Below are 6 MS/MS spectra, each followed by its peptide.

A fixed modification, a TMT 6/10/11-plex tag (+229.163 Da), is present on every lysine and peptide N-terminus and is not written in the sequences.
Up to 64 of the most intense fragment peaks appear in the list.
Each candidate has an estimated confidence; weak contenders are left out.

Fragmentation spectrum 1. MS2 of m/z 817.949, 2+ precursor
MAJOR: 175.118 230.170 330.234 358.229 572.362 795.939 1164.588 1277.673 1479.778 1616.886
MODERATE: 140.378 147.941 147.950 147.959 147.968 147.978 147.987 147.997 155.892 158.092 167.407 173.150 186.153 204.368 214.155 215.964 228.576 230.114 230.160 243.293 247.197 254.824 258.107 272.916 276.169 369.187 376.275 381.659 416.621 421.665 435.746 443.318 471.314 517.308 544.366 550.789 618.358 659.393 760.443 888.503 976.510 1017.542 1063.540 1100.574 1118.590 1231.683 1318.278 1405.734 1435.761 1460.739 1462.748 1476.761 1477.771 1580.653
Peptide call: QLTSTQETLQTR - 99%
Modifications: only the fixed ones
Calculated monoisotopic mass: 1633.8838 Da
Fragment assignments: 158.092 y1-17 | 175.118 y1 | 230.114 internal-TQ | 230.170 tag ion | 258.107 internal-QE | 276.169 y2 | 330.234 a1 | 358.229 b1 | 443.318 a2 | 471.314 b2 | 517.308 y4 | 544.366 a3 | 572.362 b3 | 618.358 y5 | 659.393 b4 | 760.443 b5 | 888.503 b6 | 976.510 y8 | 1017.542 b7 | 1063.540 y9 | 1100.574 b8-18 | 1118.590 b8 | 1164.588 y10 | 1231.683 b9 | 1277.673 y11

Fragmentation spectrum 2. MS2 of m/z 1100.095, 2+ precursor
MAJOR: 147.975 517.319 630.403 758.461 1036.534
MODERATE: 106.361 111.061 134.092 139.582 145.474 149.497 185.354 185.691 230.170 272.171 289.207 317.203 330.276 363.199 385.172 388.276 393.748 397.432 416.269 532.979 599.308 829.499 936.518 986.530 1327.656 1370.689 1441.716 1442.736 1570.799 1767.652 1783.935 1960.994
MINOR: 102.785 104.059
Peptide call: SVTIQAPTGEPLLANDSTR - 90%
Modifications: only the fixed ones
Calculated monoisotopic mass: 2198.1746 Da
Fragment assignments: 230.170 tag ion | 289.207 a1 | 317.203 b1 | 363.199 y3 | 385.172 internal-PTGE | 388.276 a2 | 416.269 b2 | 517.319 b3 | 630.403 b4 | 758.461 b5 | 829.499 b6 | 986.530 y9 | 1370.689 y13 | 1441.716 y14 | 1783.935 y17

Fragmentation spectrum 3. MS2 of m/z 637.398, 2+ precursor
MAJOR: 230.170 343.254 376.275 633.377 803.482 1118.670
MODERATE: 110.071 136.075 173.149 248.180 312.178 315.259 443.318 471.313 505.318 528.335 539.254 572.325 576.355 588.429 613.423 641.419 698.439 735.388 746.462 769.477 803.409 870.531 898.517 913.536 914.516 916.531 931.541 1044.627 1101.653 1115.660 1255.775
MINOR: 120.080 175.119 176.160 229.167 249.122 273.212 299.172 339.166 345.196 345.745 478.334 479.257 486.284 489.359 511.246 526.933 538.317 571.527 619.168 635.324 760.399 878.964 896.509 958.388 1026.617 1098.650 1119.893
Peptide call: LQGLGAEK - 99%
Modifications: only the fixed ones
Calculated monoisotopic mass: 1272.7807 Da
Fragment assignments: 230.170 tag ion | 299.172 internal-QGL | 315.259 a1 | 343.254 b1 | 376.275 y1 | 443.318 a2 | 471.313 b2 | 505.318 y2 | 528.335 b3 | 576.355 y3 | 613.423 a4 | 633.377 y4 | 641.419 b4 | 698.439 b5 | 746.462 y5 | 769.477 b6 | 803.482 y6 | 898.517 b7 | 913.536 y7-18 | 914.516 y7-17 | 931.541 y7

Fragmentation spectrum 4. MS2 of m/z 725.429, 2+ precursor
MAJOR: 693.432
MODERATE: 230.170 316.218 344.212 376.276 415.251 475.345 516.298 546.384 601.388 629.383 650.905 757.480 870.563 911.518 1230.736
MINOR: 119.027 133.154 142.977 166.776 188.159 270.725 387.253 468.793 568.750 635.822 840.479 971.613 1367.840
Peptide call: NATIM(ox)QAVK - 99%
Modifications: oxidation on M5
Calculated monoisotopic mass: 1448.8427 Da
Fragment assignments: 230.170 tag ion | 316.218 a1 | 344.212 b1 | 376.276 y1 | 387.253 a2 | 415.251 b2 | 475.345 y2 | 516.298 b3 | 546.384 y3 | 601.388 a4 | 629.383 b4 | 693.432 precursor-64(2+) | 757.480 y5-64 | 840.479 b6-64 | 870.563 y6-64 | 911.518 b7-64 | 971.613 y7-64

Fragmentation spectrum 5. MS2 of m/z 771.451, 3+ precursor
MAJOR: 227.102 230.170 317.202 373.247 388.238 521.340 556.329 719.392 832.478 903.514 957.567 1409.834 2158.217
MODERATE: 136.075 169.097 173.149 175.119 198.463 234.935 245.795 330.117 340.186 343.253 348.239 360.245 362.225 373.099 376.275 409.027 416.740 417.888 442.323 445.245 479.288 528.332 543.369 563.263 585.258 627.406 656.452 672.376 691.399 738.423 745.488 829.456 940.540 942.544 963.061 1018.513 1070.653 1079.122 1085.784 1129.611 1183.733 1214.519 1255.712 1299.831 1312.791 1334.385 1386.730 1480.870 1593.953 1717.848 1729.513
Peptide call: SAPAYLAPELLPDVNRK - 99%
Modifications: only the fixed ones
Calculated monoisotopic mass: 2311.3306 Da
Fragment assignments: 136.075 immonium Y | 169.097 internal-AP | 227.102 internal-PE | 230.170 tag ion | 317.202 b1 | 340.186 internal-PEL | 360.245 a2 | 373.247 y4(2+) | 376.275 y1 | 388.238 b2 | 445.245 internal-PAYL | 479.288 y6(2+) | 528.332 a4 | 556.329 b4 | 691.399 a5 | 719.392 b5 | 745.488 y4 | 832.478 b6 | 903.514 b7 | 940.540 y6-17 | 957.567 y6 | 963.061 y15(2+) | 1070.653 y7 | 1129.611 b9 | 1183.733 y8 | 1409.834 y10 | 1480.870 y11 | 1593.953 y12

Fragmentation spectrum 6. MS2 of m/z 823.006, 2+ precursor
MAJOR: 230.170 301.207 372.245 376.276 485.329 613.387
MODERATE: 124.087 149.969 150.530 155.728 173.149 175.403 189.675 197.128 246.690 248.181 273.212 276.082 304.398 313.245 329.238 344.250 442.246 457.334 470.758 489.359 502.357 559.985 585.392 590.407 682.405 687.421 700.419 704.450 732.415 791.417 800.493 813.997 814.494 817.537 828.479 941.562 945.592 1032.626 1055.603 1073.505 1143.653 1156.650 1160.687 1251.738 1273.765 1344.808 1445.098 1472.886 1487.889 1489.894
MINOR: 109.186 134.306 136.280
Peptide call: AALQSQLNTIK - 99%
Modifications: only the fixed ones
Calculated monoisotopic mass: 1643.9976 Da
Fragment assignments: 230.170 tag ion | 273.212 a1 | 301.207 b1 | 344.250 a2 | 372.245 b2 | 376.276 y1 | 457.334 a3 | 485.329 b3 | 489.359 y2 | 585.392 a4 | 590.407 y3 | 613.387 b4 | 682.405 b5-18 | 687.421 y4-17 | 700.419 b5 | 704.450 y4 | 813.997 precursor-18(2+) | 814.494 precursor-17(2+) | 817.537 y5 | 828.479 b6 | 941.562 b7 | 945.592 y6 | 1032.626 y7 | 1055.603 b8 | 1143.653 y8-17 | 1156.650 b9 | 1160.687 y8 | 1273.765 y9 | 1344.808 y10

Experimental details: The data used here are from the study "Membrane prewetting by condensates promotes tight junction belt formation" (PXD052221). Taxonomy: Canis lupus familiaris. enzyme=trypsin. Acquisition was done on Orbitrap Fusion Lumos.